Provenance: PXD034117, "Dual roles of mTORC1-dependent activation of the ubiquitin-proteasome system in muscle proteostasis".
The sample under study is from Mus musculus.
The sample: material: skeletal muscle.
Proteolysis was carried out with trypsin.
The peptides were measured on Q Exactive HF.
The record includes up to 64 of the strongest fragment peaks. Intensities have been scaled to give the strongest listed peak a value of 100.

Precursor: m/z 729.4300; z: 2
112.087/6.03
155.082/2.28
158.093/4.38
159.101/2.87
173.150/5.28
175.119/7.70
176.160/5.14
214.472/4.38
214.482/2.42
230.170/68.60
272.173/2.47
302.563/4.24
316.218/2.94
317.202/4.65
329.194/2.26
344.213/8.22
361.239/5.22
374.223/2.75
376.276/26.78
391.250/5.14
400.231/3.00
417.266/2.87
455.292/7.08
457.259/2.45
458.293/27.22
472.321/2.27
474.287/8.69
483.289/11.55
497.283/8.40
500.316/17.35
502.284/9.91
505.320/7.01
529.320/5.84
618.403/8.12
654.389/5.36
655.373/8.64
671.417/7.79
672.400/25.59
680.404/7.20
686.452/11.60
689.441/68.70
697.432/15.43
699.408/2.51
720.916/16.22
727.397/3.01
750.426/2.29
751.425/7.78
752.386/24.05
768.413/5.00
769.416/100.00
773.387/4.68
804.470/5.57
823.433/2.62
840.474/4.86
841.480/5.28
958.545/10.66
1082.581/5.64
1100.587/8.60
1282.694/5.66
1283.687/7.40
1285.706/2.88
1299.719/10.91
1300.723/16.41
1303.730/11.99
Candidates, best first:
1. [TMT6plex]-NRPGN[Deamidated]ALEK[TMT6plex]: 0.99
Modifications: a TMT 6/10/11-plex tag on the N-terminus, deamidation on N5 and a TMT 6/10/11-plex tag on K9; Formula: C57[13C]8H110N16[15N]2O19; Calculated monoisotopic mass: 1456.8404 Da; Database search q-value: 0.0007; Residues whose order the peaks leave open: P3-G4
Marked peaks: {"769.416": "b5", "689.441": "y4", "230.170": "whole tag", "376.276": "y1", "752.386": "b5-NH3", "500.316": "b2", "720.916": "p-NH3++", "483.289": "b2-NH3", "958.545": "y7", "344.213": "b1", "618.403": "y3", "505.320": "y2", "112.087": "Imm-R-NH3", "1082.581": "b8", "804.470": "y5", "654.389": "b4", "316.218": "a1", "823.433": "b6-NH3", "155.082": "internal PG", "472.321": "a2"}